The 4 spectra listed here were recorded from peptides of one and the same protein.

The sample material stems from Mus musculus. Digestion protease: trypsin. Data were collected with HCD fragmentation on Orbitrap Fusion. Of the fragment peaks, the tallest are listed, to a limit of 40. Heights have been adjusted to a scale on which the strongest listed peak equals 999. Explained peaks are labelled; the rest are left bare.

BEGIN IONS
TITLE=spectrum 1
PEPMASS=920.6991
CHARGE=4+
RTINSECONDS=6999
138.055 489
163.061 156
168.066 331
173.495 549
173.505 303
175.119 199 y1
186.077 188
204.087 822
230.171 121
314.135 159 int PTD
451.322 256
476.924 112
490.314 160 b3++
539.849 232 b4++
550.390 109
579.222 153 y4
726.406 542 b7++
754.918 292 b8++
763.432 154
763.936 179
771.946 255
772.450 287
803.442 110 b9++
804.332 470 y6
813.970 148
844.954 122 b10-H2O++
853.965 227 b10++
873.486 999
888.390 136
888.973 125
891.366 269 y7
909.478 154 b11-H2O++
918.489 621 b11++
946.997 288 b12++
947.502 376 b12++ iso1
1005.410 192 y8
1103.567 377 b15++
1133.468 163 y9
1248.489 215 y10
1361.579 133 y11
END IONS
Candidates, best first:
#1 (tmtpro)-QNK(tmtpro)VEEDGPTEGPTDILDQNSPQC(cam)EDR, 99%

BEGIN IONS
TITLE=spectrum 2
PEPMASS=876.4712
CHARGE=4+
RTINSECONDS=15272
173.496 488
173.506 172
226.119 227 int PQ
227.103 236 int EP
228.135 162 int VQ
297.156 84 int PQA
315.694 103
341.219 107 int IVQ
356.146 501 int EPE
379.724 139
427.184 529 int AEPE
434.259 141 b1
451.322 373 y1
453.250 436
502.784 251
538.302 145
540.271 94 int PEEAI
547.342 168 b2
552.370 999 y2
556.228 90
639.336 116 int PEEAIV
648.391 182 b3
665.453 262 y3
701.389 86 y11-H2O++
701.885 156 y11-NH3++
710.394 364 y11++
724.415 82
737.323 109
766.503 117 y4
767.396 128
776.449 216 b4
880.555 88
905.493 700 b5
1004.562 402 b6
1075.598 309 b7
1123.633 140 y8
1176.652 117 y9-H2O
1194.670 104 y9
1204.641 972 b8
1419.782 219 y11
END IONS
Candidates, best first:
#1 (tmtpro)-ELTQEVAEPEEAIVQIPQAGGENTITK(tmtpro), 99%

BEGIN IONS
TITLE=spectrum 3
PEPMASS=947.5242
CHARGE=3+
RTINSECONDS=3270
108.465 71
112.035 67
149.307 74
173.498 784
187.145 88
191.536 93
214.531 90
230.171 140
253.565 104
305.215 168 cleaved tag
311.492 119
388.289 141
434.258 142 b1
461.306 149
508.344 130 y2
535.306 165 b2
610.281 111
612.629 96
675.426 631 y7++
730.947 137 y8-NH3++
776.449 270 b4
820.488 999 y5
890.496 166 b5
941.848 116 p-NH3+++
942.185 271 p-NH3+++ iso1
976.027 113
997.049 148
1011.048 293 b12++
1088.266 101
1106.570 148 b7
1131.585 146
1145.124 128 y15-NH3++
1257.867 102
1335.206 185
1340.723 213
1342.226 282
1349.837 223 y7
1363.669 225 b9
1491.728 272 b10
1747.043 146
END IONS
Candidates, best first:
#1 (tmtpro)-ETLQNSEQEQPK(tmtpro)PNTGK(tmtpro), 99%

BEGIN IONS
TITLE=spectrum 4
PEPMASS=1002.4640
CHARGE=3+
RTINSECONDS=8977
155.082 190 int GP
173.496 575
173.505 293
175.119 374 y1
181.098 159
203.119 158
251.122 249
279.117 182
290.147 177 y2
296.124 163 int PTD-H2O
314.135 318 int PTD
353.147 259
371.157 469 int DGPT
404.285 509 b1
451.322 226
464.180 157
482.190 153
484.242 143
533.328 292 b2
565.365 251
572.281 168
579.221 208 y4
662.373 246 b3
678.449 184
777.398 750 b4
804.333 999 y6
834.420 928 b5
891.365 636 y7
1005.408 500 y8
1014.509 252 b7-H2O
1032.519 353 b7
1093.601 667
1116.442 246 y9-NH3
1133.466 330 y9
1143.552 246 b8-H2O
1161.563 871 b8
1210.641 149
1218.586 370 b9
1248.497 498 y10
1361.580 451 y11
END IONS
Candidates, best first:
#1 (tmtpro)-VEEDGPTEGPTDILDQNSPQC(cam)EDR, 90%

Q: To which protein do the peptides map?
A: Leucine-rich repeat flightless-interacting protein 1 (Lrrfip1, Q3UZ39).

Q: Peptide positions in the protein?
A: ETLQNSEQEQPKPNTGK (260-276), ELTQEVAEPEEAIVQIPQAGGENTITK (456-482), QNKVEEDGPTEGPTDILDQNSPQCEDR (629-655), VEEDGPTEGPTDILDQNSPQCEDR (632-655).

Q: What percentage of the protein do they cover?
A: 71 of the 729 residues, or 10%.